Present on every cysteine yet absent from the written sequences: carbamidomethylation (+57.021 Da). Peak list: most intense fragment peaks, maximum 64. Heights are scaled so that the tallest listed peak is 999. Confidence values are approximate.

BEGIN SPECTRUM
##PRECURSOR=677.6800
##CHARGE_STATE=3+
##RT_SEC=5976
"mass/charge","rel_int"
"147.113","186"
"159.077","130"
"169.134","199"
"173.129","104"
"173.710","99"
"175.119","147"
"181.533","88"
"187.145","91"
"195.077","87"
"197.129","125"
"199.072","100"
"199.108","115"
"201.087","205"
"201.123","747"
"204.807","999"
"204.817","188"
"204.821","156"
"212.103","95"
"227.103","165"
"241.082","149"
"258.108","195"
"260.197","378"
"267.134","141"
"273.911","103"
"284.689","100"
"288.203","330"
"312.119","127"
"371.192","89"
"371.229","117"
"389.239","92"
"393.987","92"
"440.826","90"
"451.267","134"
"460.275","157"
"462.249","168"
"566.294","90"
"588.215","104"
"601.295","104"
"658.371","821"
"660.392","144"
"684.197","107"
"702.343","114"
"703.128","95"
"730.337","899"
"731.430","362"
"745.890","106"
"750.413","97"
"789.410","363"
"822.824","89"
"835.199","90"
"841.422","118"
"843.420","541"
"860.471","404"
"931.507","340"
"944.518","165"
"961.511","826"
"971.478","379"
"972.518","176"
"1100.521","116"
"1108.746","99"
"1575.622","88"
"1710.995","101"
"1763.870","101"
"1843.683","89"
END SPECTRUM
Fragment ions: 147.113: y(1)+, 260.197: y(2)+, 371.192: internal ELQ, 371.229: y(3)-H2O+, 389.239: y(3)+, 460.275: y(4)+, 601.295: b(5)+, 660.392: y(6)+, 702.343: a(6)+, 730.337: b(6)+, 731.430: y(7)+, 843.420: b(7)+, 860.471: y(8)+, 931.507: y(9)+, 971.478: b(8)+, 1100.521: b(9)+
Putative IDs: {"DRLSEELQEAEASLAELK": "99%"}
Mods: none
Chemical formula: C85H143N23O34
Calculated mass: 2030.0168 Da
Precursor mass error: +0.7 ppm
Matched intensity: 32%
Observed mass: 2030.018 Da
Stretches of unproven order: D1-E5, S13-L14

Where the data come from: Enzymatic digestion was performed using trypsin. Measured on Q Exactive.